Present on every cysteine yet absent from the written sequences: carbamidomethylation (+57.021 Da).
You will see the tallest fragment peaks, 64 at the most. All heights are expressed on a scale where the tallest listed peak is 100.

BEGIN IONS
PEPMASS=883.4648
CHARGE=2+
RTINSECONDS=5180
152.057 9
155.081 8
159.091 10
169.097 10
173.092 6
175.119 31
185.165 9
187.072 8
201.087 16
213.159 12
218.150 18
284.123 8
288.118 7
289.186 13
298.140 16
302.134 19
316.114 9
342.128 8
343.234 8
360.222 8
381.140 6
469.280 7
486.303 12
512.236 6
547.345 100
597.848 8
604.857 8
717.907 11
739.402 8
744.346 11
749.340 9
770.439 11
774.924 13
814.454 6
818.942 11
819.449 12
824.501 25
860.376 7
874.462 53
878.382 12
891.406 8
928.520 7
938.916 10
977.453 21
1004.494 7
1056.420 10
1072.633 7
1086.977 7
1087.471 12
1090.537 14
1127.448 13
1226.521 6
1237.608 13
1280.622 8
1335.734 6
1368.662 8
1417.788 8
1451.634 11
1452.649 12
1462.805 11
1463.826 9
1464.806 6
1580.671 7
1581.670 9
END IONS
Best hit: EAMPEDLRPQIPLTR
Reliability: firm, 99%
Modified residues: none; Elemental formula: C76H128N22O24S; Calculated monoisotopic mass: 1764.9193 Da; Error: -2.4 ppm; Backbone bonds with an ion: 8 of 14; Source protein: DNA polymerase I (polA, Q5LLS7); Position in protein: 88-102; Measured neutral mass: 1764.915 Da; Stretches of unproven order: P4-E5, L7-R8, P9-I11, P12-T14
Assignments: 173.092 [a2], 175.119 [y1], 201.087 [b2], 342.128 [int(PED)], 469.280 [y4-NH3], 486.303 [y4], 547.345 [y9++], 604.857 [y10++], 717.907 [y12++], 818.942 [y14++], 819.449 [y14++ iso1], 824.501 [y7], 874.462 [prec-H2O++], 1280.622 [b11], 1417.788 [y12-NH3]
Another precursor seems to contribute: DAEILVAGDNFGCGSSR (2+), giving 187.072 [b2], 316.114 [b3], 1056.420 [y10], 1127.448 [y11], 1226.521 [y12]

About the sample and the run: Species in the dataset: Alteromonas macleodii and Ruegeria pomeroyi DSS-3. Experimental condition: strain: DSS-3; material: cells; medium: glucose + acetate. The peptides result from digestion with trypsin. MS instrument: Orbitrap Fusion.